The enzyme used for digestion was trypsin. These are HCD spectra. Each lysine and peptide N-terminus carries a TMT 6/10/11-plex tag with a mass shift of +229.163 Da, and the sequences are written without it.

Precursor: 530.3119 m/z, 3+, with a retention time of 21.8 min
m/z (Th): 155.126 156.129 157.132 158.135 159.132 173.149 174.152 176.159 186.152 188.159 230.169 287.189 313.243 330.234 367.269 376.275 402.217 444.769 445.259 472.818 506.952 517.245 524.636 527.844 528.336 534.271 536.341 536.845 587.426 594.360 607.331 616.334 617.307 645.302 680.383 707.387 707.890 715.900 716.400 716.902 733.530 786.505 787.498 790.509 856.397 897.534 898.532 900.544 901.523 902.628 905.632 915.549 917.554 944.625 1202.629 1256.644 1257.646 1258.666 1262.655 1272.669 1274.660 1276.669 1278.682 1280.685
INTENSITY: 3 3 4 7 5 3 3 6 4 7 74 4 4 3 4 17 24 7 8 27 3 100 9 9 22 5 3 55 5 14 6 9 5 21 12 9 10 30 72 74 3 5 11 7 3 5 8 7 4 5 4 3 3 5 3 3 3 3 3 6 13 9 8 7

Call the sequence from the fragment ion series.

The precursor ion (m/z 530.3119, charge 3+) has a neutral mass of 1587.914 Da.

Take water plus a proton (19.018) as the start and read the y series from the C-terminus:
y1 376.275: +357.257 = K(+229.16)
y2 733.530: +357.255 = K(+229.16)
y4 944.625: +211.095 = a gap that fits N + P (order open)
The last y ion falls 644.30 short of MH+, which corresponds to a stretch of undetermined residues

b ions in order from the N-terminus, measured from a proton (1.007):
b1 287.189: +286.182 = G with the terminal +229.16
b2 402.217: +115.028 = D
b3 517.245: +115.028 = D
b4 645.302: +128.057 = Q
b6 856.397: +211.095 = a gap that fits N + P (order open)
From the last b ion to the whole peptide (MH+ - H2O): 714.51 = tentatively K(+229.16) + K(+229.16)

Combined: GDDQ[211.095]KK. These steps give only the mass of each gap.

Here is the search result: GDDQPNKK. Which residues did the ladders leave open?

The gap of 211.095 is PN, calculated 211.096.
Its calculated mass is 1587.919 Da, and the precursor gives 1587.914.

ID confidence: 0.90
Explained peaks: 230.169 (intact tag), 287.189 (b1), 367.269 (y2^2), 376.275 (y1), 402.217 (b2), 472.818 (y4^2), 517.245 (b3), 524.636 (p-17^3), 528.336 (y5-17^2), 536.845 (y5^2), 594.360 (y6^2), 607.331 (b7^2), 617.307 (a4), 645.302 (b4), 733.530 (y2), 856.397 (b6), 944.625 (y4)